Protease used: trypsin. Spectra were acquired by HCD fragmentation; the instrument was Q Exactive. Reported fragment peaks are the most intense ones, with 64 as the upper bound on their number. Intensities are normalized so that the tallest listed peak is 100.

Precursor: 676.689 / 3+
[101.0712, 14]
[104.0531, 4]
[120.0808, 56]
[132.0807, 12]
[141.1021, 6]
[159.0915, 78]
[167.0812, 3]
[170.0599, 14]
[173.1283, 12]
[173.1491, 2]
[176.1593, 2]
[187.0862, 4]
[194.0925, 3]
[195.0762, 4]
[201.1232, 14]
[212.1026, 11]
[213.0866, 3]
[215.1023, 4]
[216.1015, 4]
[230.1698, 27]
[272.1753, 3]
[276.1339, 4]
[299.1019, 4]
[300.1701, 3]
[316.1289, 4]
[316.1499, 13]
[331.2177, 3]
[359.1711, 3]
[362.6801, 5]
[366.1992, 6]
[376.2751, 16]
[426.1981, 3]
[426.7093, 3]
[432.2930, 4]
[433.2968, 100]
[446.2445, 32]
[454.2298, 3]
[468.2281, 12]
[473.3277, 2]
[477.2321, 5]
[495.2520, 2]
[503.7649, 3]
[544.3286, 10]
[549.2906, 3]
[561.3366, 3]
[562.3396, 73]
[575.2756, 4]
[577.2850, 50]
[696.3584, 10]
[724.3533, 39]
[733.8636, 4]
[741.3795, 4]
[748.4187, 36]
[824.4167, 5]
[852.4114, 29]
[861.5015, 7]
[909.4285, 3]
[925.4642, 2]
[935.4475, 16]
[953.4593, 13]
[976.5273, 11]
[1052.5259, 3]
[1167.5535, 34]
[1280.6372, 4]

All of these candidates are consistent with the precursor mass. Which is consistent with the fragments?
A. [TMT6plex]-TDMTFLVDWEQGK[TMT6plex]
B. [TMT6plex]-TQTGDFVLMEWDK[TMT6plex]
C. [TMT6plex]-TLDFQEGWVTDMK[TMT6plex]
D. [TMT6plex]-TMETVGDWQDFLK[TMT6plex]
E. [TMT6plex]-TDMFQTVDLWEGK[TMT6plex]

Option E, [TMT6plex]-TDMFQTVDLWEGK[TMT6plex]. b and y ions that find a matching peak: 5 for A, 2 for B, 2 for C, 2 for D and 15 for E.

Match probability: 0.99
Identified fragments: 376.28 -> y1, 433.30 -> y2, 562.34 -> y3, 748.42 -> y4, 861.50 -> y5, 976.53 -> y6, 331.22 -> b1, 446.24 -> b2, 577.29 -> b3, 724.35 -> b4, 852.41 -> b5, 953.46 -> b6, 1052.53 -> b7, 1167.55 -> b8, 1280.64 -> b9, 544.33 -> y3-H2O, 366.20 -> y4-NH3++, 935.45 -> b6-H2O, 549.29 -> a3, 696.36 -> a4, 824.42 -> a5, 925.46 -> a6, 173.13 -> internal TV-CO, 201.12 -> internal TV, 215.10 -> internal VD, 272.18 -> internal LW-CO, 276.13 -> internal FQ, 300.17 -> internal LW, 316.13 -> internal WE, 316.15 -> internal TVD, 101.07 -> immonium Q, 104.05 -> immonium M, 120.08 -> immonium F, 159.09 -> immonium W, 230.17 -> intact tag